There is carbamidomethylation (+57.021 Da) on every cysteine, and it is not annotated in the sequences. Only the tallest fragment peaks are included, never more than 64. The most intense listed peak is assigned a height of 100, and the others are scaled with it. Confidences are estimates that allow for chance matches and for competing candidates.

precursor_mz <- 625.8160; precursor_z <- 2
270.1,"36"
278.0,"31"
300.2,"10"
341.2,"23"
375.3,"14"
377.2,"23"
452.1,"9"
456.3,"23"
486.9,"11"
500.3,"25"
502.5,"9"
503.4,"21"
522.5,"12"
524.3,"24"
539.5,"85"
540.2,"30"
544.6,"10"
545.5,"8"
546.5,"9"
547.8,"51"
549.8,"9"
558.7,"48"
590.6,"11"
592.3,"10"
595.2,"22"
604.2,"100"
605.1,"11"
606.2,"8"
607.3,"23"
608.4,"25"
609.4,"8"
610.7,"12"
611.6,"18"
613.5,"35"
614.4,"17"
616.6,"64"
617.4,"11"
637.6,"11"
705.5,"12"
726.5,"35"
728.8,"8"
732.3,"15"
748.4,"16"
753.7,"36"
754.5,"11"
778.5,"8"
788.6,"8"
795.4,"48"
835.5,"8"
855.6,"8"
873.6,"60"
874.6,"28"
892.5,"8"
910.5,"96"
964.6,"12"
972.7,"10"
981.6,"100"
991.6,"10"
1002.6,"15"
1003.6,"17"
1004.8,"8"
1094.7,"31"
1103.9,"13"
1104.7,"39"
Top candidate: [+43.0058]-IIADYEQDLK [85%]
Modified residues: carbamylation on the N-terminus
Formula: C55H87N13O20
Theoretical neutral mass: 1249.6190 Da
Precursor error: -1.3 ppm
Share of listed intensity explained: 38%
Backbone bonds with an ion: 8 of 9
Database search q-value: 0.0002
Species: Bacillus subtilis
Neutral mass: 1249.617 Da
Peaks accounted for: y(8) = 981.6, y(7) = 910.5, p-H2O 2+ = 616.6, y(9) 2+ = 547.8, y(6) = 795.4, b(9) = 1104.7, b(2) = 270.1, y(9) = 1094.7, b(3) = 341.2, b(4) = 456.3, y(4) = 503.4, b(6) = 748.4, y(3) = 375.3, b(8) = 991.6, y(7)-H2O = 892.5, y(6)-NH3 = 778.5

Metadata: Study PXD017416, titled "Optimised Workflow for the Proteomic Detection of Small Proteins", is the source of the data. Sample species: Bacillus subtilis subsp. subtilis str. 168. Recorded for this sample: strain: 168 trp+; material: cells; extract: Lys-C digest; method: LTQ Orbitrap Elite, CID. The fragments were produced by CID. Fragment masses are of low resolution, good to about 0.5 m/z.